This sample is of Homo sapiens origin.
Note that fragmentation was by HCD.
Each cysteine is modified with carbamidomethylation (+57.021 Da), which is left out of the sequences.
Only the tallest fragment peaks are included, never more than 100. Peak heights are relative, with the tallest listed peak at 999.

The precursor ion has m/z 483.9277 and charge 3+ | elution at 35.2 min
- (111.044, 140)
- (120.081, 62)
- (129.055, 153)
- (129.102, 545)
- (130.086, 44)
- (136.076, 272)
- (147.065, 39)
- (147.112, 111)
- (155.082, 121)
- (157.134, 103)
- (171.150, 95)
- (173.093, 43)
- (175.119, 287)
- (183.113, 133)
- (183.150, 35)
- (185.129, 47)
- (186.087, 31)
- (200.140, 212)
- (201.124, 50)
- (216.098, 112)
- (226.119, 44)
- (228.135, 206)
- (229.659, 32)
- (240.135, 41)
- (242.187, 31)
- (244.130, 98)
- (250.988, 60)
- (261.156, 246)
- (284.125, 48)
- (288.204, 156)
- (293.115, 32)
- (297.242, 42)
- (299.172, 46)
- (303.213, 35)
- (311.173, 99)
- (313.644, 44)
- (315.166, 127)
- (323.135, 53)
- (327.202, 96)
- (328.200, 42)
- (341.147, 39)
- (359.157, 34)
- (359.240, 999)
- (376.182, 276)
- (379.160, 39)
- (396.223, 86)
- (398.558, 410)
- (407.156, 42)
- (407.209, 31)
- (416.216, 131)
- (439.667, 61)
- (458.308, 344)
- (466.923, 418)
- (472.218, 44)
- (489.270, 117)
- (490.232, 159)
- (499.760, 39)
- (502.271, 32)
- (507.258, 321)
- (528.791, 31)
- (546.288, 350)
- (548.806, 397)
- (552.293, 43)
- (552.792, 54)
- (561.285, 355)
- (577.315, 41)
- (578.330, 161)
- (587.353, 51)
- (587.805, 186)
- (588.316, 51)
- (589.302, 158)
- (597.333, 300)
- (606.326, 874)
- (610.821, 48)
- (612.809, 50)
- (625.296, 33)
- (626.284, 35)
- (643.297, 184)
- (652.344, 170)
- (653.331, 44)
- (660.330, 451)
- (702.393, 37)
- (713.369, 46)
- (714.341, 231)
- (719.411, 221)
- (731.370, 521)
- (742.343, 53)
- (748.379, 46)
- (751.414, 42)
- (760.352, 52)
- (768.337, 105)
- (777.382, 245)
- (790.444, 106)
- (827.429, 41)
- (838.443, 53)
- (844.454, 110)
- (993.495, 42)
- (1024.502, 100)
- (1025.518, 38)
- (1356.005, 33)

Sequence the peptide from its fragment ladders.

The neutral mass of the precursor (m/z 483.9277, 3+) is 1448.761 Da.

Stepping through the y ions from the C-terminus, beginning from water plus a proton (19.018):
y1 147.112: +128.094 = K
y2 261.156: +114.044 = N
y3 376.182: +115.026 = D
y4 489.270: +113.088 = L/I
y5 546.288: +57.018 = G
y6 660.330: +114.042 = N
y7 731.370: +71.040 = A
y8 844.454: +113.084 = L/I
Remaining mass between the last y ion and MH+: 605.31 = a gap of unknown composition

b ions, from the N-terminus, starting at a proton (1.007):
b? 507.258: +506.251 = a gap of unknown composition
b? 606.326: +99.068 = V
b? 719.411: +113.085 = L/I
b? 790.444: +71.033 = A

Reading, N- to C-terminus: [gap 506.251]VLANGLDNK (unresolved stretches are given as masses). L is written for L/I.

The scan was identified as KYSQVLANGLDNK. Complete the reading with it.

- KYSQ: calculated 506.249, observed 506.251
Total: 1448.762 Da calculated, 1448.761 Da from the precursor.

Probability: 0.99
Interpreted peaks:
129.10 → y1-H2O
130.09 → y1-NH3
136.08 → Y immonium
147.11 → y1
244.13 → y2-NH3
261.16 → y2
299.17 → int(LAN)
315.17 → int(SQV)
359.16 → y3-NH3
376.18 → y3
379.16 → int(YSQ)
489.27 → y4
490.23 → b4-NH3
507.26 → b4
528.79 → b10-H2O++
546.29 → y5
578.33 → a5
588.32 → b5-H2O
589.30 → b5-NH3
606.33 → b5
643.30 → y6-NH3
652.34 → b12++
660.33 → y6
702.39 → b6-NH3
713.37 → y7-H2O
714.34 → y7-NH3
719.41 → b6
731.37 → y7
790.44 → b7
827.43 → y8-NH3
844.45 → y8